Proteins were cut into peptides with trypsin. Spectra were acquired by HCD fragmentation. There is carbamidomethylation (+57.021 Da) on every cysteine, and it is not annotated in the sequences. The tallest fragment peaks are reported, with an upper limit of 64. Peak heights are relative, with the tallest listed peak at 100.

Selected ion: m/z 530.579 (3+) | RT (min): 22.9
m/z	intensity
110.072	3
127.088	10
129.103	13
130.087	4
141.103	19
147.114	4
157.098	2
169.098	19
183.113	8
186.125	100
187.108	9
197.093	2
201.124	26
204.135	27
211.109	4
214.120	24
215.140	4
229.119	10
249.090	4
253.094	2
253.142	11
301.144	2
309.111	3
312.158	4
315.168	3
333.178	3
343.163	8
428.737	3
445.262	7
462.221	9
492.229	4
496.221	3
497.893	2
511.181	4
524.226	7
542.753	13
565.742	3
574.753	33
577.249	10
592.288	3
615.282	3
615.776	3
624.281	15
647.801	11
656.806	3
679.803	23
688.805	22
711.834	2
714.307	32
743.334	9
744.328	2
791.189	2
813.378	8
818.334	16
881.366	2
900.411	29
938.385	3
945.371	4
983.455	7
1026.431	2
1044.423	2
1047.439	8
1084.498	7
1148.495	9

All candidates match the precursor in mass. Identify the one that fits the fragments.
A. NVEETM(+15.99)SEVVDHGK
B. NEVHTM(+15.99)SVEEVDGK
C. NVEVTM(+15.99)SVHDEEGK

C. Matched b and y ions: 6 for A, 4 for B and 16 for C.

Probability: 0.99
Identified fragments:
147.114,y1
204.135,y2
333.178,y3
462.221,y4
577.249,y5
714.307,y6
813.378,y7
900.411,y8
1047.439,y9
524.226,y9^2+
1148.495,y10
574.753,y10^2+
624.281,y11^2+
688.805,y12^2+
214.120,b2
343.163,b3
129.103,y1-H2O
130.087,y1-NH3
187.108,y2-NH3
492.229,y9-CH4SO^2+
1084.498,y10-CH4SO
542.753,y10-CH4SO^2+
565.742,y10-H2O^2+
592.288,y11-CH4SO^2+
615.282,y11-H2O^2+
615.776,y11-NH3^2+
656.806,y12-CH4SO^2+
679.803,y12-H2O^2+
197.093,b2-NH3
186.125,a2
315.168,a3
183.113,int VT-H2O
201.124,int VT
211.109,int VE-H2O
229.119,int VE
249.090,int TM(+15.99)
253.094,int HD
511.181,int HDEE
110.072,imm(H)